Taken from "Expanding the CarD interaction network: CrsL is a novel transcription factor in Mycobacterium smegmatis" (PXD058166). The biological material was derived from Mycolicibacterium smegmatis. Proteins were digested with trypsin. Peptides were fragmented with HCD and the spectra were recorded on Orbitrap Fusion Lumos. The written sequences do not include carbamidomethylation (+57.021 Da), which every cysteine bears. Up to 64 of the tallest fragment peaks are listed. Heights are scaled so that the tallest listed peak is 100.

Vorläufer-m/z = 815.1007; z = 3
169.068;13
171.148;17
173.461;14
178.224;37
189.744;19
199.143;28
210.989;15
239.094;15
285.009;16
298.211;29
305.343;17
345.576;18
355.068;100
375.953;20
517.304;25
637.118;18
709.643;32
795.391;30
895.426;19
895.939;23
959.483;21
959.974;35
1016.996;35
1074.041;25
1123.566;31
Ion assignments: y5 at 517.304; y14++ at 795.391; y16++ at 895.426; y17++ at 959.483; y18++ at 1016.996; b2 at 199.143; b3 at 298.211; a2 at 171.148
Possible sequences:
- VVVLDKAEFPRDKPCGDGLTAR, 90%
PTMs: only the fixed ones
Formula: C106H175N31O33S
Error: +4.6 ppm
Intensity explained: 31%
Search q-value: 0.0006
Protein's organism: Mycolicibacterium smegmatis
Observed mass: 2442.280 Da
Stretches of unproven order: A7-E8, F9-D17, G18-R22